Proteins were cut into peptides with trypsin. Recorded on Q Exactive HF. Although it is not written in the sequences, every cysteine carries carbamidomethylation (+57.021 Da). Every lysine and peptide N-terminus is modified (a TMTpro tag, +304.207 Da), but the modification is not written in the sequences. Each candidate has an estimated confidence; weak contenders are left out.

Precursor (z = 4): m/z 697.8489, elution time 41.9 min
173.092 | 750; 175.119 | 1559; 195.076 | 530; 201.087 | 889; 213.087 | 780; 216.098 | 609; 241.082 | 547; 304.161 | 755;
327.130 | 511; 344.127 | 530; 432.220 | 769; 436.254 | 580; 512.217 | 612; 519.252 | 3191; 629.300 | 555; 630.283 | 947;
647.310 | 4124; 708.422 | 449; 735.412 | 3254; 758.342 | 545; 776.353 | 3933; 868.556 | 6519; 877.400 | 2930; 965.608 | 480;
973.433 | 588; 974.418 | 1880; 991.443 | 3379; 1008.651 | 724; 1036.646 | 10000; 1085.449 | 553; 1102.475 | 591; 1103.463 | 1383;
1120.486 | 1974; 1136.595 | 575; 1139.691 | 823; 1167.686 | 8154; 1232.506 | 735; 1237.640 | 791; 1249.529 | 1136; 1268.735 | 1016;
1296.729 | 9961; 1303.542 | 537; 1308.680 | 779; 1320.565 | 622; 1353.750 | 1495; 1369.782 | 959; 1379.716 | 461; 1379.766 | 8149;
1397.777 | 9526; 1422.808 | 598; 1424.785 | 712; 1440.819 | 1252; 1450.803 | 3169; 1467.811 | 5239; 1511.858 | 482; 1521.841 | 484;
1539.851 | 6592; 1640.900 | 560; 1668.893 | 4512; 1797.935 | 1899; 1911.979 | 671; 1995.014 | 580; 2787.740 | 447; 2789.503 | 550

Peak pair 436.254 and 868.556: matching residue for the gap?
Peak-to-peak difference 432.302; matches lysine (K) with a TMTpro tag, residue mass 432.302.

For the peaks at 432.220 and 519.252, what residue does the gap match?
For a gap of 87.032, the match is serine (S), with residue mass 87.032.

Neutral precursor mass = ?
That works out to 2787.366 Da: (m/z − 1.00728) × 4.

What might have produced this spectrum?
MKPAMETAAEENTEQSQER (prob. 0.99)

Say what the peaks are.
TA internal 173.092, y(1) 175.119, AE internal 201.087, NT internal 216.098, y(2) 304.161, y(3) 432.220, b(1) 436.254, y(4) 519.252, y(5)-H2O 629.300, y(5)-NH3 630.283, y(5) 647.310, y(6)-H2O 758.342, y(6) 776.353, b(2) 868.556, y(7) 877.400, b(3) 965.608, y(8)-H2O 973.433, y(8)-NH3 974.418, y(8) 991.443, a(4) 1008.651, b(4) 1036.646, y(9)-H2O 1102.475, y(9)-NH3 1103.463, y(9) 1120.486, a(5) 1139.691, b(5) 1167.686, y(10)-NH3 1232.506, y(10) 1249.529, a(6) 1268.735, b(6) 1296.729, y(11)-NH3 1303.542, y(11) 1320.565, a(7) 1369.782, b(7)-H2O 1379.766, b(7) 1397.777, b(8)-H2O 1450.803, a(9) 1511.858, b(9)-H2O 1521.841, b(9) 1539.851, a(10) 1640.900, b(10) 1668.893, b(11) 1797.935, b(12) 1911.979, b(13)-H2O 1995.014

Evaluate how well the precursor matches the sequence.
The m/z should be 697.8489 in theory, so the error is 0.0 ppm.